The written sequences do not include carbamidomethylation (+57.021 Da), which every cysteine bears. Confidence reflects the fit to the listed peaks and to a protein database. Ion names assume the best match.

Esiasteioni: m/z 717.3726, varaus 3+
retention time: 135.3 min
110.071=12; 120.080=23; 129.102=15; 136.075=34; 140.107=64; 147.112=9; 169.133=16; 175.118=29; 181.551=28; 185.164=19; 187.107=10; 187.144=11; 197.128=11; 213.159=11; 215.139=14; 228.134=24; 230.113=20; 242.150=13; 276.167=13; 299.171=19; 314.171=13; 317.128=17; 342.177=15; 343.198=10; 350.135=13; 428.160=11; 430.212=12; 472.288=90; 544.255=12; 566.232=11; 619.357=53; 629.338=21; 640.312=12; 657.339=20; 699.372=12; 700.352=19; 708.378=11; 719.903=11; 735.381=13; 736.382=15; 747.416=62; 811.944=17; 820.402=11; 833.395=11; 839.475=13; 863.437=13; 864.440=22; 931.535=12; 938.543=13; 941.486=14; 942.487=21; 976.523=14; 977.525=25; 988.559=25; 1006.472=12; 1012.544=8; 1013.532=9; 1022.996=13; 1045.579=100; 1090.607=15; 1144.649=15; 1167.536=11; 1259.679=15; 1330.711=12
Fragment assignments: y1 = 175.118; y2 = 276.167; y4 = 472.288; y5 = 619.357; y6 = 747.416; y7 = 931.535; y8 = 988.559; y9 = 1045.579; y10 = 1144.649; y11 = 1259.679; y12 = 1330.711; b2 = 228.134; b3 = 342.177; b5 = 544.255; b6 = 657.339; b7 = 820.402; b9 = 1006.472; b6-NH3 = 640.312; internal-PV-CO = 169.133; internal-PV = 197.128; internal-GK[Propionyl] = 242.150; internal-GGK[Propionyl] = 299.171; internal-NMA = 317.128; internal-YAD = 350.135; internal-NMAL = 430.212; imm. F = 120.080; imm. Y = 136.075
Candidate peptides:
* VQNMALYADVGGK[Propionyl]QFPVTR, good
PTMs: propionylation on K13
Calculated mass: 2149.0990 Da
Error: -1.4 ppm
Backbone bonds with an ion: 15 of 18
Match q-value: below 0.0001
Source protein: Translocon-associated protein subunit delta (SSR4, P51571)
Location: 61-79
Taxon: Homo sapiens
Observed mass: 2149.096 Da

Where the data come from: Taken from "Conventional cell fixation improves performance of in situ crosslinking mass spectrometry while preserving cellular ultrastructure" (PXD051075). The study covers Escherichia coli and Homo sapiens. The sample: strain: A549; material: cells; treatment: 4% formaldehyde fixation; dose: 1 mM labeling reagent; time: 30 min labeling; medium: Ham's F-12K with 10% FBS. Peptides were generated by digestion with trypsin. Fragmentation was carried out by HCD, with Orbitrap Eclipse as the instrument.